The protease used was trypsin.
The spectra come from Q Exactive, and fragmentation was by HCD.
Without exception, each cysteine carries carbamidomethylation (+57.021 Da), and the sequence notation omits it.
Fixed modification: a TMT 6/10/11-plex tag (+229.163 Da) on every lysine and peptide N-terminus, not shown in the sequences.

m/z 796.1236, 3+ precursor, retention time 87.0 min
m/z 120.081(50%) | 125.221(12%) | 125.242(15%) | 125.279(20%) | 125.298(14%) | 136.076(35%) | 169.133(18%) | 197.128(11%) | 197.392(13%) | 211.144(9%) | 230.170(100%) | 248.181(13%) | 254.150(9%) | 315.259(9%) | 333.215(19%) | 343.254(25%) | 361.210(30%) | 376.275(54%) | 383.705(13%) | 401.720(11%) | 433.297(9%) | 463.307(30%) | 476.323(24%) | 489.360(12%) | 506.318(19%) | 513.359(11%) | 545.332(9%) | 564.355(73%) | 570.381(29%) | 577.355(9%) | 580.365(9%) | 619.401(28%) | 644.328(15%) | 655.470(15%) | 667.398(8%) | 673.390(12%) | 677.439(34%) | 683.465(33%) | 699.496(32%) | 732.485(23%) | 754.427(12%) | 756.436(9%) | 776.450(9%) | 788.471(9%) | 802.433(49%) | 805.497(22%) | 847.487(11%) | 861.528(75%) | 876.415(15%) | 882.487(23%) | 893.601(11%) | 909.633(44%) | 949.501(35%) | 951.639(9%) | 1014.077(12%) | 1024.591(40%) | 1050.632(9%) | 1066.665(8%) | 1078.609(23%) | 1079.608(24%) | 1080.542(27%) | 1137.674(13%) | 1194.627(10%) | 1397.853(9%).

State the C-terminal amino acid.
Lysine, K.

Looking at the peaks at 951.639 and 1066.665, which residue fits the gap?
They sit 115.026 apart, and that matches aspartate (D) (residue mass 115.027).

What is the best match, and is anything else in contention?
MPADMTIAFLDAFKK (confidence 0.99)

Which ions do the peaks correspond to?
Imm-F at 120.081, cleaved tag at 230.170, a1 at 333.215, b1 at 361.210, y1 at 376.275, y4++ at 476.323, b4 at 644.328, b6 at 876.415, y4 at 951.639, y5 at 1066.665, y8 at 1397.853
Probable co-eluting peptide: LGLGIPLPLLK [z=2] - y2 at 489.360, b3 at 513.359, b4 at 570.381, b5 at 683.465, y4 at 699.496, b7 at 893.601, y6 at 909.633